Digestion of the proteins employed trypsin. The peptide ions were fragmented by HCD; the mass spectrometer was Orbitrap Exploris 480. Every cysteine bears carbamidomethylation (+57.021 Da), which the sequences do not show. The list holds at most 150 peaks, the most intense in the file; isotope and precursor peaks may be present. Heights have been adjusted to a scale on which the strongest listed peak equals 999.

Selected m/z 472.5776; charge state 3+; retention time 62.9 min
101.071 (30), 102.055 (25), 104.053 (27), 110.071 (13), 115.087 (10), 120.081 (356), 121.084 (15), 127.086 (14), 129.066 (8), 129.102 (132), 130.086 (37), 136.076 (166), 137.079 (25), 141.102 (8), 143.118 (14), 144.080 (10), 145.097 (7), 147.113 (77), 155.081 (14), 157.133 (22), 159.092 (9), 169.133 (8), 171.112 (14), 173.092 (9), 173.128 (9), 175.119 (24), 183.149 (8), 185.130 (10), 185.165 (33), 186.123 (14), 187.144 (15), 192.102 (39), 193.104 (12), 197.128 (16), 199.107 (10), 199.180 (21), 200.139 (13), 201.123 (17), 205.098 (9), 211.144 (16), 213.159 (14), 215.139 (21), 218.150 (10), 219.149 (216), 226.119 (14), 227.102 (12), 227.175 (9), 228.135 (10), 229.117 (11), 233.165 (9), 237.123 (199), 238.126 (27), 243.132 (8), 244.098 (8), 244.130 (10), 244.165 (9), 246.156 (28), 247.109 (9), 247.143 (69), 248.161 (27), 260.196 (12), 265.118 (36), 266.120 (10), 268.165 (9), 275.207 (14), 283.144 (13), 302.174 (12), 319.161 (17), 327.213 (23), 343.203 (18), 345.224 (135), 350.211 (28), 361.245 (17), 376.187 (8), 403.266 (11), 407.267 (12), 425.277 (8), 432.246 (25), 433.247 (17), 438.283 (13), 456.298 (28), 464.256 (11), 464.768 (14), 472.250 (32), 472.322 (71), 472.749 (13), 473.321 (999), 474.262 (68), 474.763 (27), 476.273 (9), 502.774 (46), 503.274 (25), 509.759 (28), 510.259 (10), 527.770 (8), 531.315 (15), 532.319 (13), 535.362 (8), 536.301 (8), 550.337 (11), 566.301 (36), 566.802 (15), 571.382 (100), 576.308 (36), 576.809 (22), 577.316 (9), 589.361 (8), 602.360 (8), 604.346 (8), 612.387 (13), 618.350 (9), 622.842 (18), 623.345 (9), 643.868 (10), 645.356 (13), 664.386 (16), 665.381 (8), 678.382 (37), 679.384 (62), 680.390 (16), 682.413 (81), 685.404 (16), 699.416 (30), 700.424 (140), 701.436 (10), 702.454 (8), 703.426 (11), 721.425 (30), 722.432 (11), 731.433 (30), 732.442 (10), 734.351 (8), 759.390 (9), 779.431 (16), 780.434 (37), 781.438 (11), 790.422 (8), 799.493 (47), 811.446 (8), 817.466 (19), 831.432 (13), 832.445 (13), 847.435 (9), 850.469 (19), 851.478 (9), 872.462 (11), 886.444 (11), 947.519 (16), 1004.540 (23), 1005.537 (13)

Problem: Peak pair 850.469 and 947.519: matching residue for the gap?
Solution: Between the peaks lies a gap of 97.050, matching proline (P), for which the residue mass is 97.053.

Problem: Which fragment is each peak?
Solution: 147.113 y1+, 275.207 y2+, 535.362 y4+, 721.425 y6+, 850.469 y7+, 947.519 y8+, 474.262 y8++, 1004.540 y9+, 502.774 y9++, 576.308 y10++, 265.118 b2+, 129.102 y1-H2O+, 130.086 y1-NH3+, 247.109 b2-H2O+, 237.123 a2+, 102.055 imm. E, 120.081 imm. F, 136.076 imm. Y, 121.084 imm. F M+1, 137.079 imm. Y M+1, 238.126 a2+ M+1, 266.120 b2+ M+1, 474.763 y8++ M+1, 503.274 y9++ M+1, 576.809 y10++ M+1, 577.316 y10++ M+2, 722.432 y6+ M+1, 851.478 y7+ M+1, 1005.537 y9+ M+1

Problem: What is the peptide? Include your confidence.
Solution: TYFGPEGELFKK (very high)
Apparently also in the isolation window: YTFVLGDK/2 at m/z 471.75, with 319.161 y3+, 432.246 y4+, 531.315 y5+, 678.382 y6+, 779.431 y7+